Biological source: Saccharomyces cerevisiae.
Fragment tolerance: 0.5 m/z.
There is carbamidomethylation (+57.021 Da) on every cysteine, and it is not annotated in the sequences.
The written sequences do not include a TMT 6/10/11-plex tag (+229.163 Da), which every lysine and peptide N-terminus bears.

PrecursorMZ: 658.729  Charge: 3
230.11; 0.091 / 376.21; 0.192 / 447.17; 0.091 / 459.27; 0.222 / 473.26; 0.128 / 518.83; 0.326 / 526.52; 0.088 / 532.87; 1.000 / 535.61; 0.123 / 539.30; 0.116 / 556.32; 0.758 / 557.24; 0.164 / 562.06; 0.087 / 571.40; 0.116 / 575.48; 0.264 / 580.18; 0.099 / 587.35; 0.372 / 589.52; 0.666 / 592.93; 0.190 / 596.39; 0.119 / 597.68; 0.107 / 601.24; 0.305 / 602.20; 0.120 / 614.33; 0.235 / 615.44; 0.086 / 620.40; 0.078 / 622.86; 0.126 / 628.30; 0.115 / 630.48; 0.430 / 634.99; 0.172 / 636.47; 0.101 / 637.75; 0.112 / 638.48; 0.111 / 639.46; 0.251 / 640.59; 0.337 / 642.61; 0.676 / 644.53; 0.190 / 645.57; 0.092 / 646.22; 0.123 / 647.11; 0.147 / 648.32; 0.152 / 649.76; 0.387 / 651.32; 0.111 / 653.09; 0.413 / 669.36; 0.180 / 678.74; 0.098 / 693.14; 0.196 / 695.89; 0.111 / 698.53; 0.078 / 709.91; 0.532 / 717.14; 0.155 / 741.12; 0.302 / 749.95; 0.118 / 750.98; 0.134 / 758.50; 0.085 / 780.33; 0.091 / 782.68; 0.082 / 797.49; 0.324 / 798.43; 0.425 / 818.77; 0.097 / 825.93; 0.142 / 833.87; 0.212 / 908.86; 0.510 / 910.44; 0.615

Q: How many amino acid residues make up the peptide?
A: A total of 13 residues.

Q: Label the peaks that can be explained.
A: 459.27 y4 | 230.11 y4^2+ | 556.32 y5 +P | 669.36 y6 +I | 797.49 y7 +Q | 910.44 y8 +I | 637.75 y11^2+ +GCF | 587.35 b1 +K | 532.87 b5^2+ | 589.52 b6^2+ +I | 709.91 b8^2+ +QI | 758.50 b9^2+ +P | 539.30 y5-17 | 644.53 b7-18^2+ | 557.24 y5 M+1

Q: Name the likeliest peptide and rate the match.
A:
- KIGCFIQIPNLGR | 99%